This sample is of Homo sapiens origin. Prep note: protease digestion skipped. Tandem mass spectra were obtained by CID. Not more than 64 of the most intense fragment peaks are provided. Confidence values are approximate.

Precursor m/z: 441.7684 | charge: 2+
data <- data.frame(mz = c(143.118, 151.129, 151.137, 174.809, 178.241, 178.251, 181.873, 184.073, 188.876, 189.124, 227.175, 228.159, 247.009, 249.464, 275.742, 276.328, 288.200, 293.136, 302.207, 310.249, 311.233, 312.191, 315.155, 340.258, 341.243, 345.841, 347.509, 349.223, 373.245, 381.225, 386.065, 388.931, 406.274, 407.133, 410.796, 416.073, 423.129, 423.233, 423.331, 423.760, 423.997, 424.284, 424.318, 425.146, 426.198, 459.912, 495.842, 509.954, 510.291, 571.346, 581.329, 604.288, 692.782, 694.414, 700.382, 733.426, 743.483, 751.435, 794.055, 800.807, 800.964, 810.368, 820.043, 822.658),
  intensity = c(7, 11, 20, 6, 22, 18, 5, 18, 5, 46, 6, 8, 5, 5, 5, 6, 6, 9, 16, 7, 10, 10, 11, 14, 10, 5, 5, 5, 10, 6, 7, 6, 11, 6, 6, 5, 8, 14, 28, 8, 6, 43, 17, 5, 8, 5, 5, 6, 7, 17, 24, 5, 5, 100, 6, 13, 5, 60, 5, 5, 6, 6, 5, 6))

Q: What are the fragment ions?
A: 189.124: y_2, 302.207: y_3, 373.245: y_4, 571.346: y_6, 312.191: b_3, 510.291: b_5, 581.329: b_6, 694.414: b_7, 751.435: b_8, 733.426: b_8-H2O

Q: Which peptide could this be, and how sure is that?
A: TPLPTALGL, 0.95

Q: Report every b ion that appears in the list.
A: b3, b5, b6, b7 and b8.

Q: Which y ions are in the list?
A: y2, y3, y4 and y6.

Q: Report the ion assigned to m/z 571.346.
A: Assignment for m/z 571.346: y_6, i.e. the last 6 residues (PTALGL), charge 1+.